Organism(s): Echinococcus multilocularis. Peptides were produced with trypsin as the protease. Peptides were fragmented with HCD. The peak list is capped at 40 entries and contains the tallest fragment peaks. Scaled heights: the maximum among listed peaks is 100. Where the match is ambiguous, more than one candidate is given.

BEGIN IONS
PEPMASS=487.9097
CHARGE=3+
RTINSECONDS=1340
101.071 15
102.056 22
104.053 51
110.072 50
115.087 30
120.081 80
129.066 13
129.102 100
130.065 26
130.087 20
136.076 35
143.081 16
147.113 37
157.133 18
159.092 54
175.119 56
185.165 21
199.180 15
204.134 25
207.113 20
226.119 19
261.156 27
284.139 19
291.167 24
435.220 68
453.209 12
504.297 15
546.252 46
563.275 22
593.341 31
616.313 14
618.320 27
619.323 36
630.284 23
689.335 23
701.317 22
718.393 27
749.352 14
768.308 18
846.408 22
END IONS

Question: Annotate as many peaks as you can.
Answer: 147.113 [y1], 204.134 [y2], 291.167 [y3], 435.220 [y5], 563.275 [y6], 749.352 [y7], 846.408 [y8], 616.313 [b5], 129.102 [y1-H2O], 130.087 [y1-NH3], 546.252 [y6-NH3], 101.071 [imm Q], 102.056 [imm E], 104.053 [imm M], 159.092 [imm W]

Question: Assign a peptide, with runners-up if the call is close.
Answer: MNKELPWQGSSGK
Reliability: near certain

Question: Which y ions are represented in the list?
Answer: y1, y2, y3, y5, y6, y7 and y8.

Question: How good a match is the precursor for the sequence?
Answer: Theory gives m/z 487.9100; the error is then -0.6 ppm.